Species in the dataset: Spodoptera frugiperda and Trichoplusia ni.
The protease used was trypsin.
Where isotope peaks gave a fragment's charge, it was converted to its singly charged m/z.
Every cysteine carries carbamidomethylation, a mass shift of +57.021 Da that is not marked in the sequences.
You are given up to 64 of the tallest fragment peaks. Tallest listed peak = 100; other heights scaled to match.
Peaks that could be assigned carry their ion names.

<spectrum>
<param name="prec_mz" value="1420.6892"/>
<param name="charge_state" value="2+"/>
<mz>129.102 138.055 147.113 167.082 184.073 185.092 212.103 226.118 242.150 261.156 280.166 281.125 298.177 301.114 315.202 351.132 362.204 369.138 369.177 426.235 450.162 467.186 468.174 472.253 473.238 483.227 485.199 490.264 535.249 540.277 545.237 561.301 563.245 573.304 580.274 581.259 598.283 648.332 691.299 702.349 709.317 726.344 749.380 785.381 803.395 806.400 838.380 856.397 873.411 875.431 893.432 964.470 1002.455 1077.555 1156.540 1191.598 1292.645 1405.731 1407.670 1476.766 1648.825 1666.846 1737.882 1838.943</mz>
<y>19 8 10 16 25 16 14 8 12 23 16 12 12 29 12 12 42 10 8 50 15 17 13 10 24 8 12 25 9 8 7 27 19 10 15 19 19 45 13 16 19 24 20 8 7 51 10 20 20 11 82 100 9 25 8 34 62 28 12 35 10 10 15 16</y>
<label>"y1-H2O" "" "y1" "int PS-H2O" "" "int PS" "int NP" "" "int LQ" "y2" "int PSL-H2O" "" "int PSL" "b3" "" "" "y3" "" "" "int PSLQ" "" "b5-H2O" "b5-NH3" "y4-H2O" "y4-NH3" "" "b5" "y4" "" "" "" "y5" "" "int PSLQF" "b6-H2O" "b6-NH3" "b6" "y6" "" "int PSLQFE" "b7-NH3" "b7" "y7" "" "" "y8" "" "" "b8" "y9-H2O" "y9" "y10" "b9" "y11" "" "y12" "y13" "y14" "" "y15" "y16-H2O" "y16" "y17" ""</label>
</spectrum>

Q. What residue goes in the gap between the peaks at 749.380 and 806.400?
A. Spacing 57.020 -> glycine (G), residue mass 57.021.

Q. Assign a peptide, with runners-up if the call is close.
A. ADNPSLQFETAW[Trp->Kynurenin]ALTNIASGTSAQTNK (confidence 90%)

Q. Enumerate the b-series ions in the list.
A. b3, b5, b6, b7, b8 and b9.

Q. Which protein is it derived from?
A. Importin subunit alpha (LOC126912176, A0A2H1V517, Spodoptera frugiperda), residues 123 to 149.

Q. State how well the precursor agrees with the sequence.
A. A theoretical m/z of 1420.6885 puts the error at +0.5 ppm.

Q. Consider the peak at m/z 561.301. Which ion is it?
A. The ion at m/z 561.301 is y5, corresponding to the last 5 residues (AQTNK), charge 1+.